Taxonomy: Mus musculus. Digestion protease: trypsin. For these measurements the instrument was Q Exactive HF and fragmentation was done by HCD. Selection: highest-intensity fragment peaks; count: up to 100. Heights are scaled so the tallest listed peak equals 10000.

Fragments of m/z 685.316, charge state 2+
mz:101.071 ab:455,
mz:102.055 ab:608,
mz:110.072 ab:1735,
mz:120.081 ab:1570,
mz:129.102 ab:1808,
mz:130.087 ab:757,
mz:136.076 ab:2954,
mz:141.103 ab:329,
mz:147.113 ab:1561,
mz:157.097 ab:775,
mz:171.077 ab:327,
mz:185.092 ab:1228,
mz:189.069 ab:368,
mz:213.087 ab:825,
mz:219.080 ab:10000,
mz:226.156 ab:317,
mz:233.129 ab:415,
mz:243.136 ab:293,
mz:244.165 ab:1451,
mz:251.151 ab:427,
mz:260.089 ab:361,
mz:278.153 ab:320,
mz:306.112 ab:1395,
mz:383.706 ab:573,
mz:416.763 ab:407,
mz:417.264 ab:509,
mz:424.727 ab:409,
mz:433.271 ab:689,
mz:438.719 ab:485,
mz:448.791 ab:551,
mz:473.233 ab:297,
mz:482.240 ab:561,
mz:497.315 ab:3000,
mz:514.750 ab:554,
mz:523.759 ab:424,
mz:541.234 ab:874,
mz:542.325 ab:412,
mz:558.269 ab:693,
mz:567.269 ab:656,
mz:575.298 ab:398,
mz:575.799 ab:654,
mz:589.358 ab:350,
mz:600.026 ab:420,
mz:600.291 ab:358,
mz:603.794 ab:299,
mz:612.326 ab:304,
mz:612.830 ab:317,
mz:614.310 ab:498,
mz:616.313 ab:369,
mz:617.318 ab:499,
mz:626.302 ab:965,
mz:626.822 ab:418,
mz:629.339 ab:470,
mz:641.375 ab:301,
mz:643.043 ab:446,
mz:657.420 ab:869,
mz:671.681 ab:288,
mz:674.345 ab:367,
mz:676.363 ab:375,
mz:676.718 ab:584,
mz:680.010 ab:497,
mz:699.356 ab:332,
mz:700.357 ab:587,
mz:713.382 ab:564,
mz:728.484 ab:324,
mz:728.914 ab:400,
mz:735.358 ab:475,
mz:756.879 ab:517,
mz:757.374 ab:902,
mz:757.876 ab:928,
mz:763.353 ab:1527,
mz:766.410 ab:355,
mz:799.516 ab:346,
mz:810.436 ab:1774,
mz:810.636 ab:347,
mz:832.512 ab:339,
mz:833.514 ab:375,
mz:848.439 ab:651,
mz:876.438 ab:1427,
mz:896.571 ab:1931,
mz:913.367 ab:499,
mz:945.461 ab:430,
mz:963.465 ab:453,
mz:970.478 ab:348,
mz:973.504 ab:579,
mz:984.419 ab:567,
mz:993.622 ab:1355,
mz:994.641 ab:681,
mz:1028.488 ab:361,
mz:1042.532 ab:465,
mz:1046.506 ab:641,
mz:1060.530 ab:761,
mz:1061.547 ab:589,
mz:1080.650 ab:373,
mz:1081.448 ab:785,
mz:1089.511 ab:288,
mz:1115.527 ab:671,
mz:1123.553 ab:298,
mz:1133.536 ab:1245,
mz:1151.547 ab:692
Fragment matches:
y2	219.08
y3	306.11
y11++	603.79
b5	626.30
b6	763.35
b7	876.44
b7++	438.72
b8	963.47
b8++	482.24
b10	1151.55
b8-H2O	945.46
b8-H2O++	473.23
b9-H2O	1046.51
b9-H2O++	523.76
b10-H2O	1133.54
b10-H2O++	567.27
a2	233.13
a6	735.36
a7	848.44
a10	1123.55
internal-PDHLH	600.29
immonium H	110.07
immonium Y	136.08
Likeliest peptide: YPDHLHISTSPC (near certain, 99%)
Formula: C60H88N16O19S; Monoisotopic mass: 1368.6132 Da; Bonds covered: 7 of 11; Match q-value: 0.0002; Taxon: Mus musculus; Order taken from the database: P2-L5, P11-C12
Further peaks fit a co-eluting peptide: KLEEGGPVYSPPAQVVVRK (3+, m/z 685.06): y1 147.11, b6 614.31, y7 799.52, b8 810.44, y8 896.57, b9 973.50, y9 993.62, b10 1060.53, y10 1080.65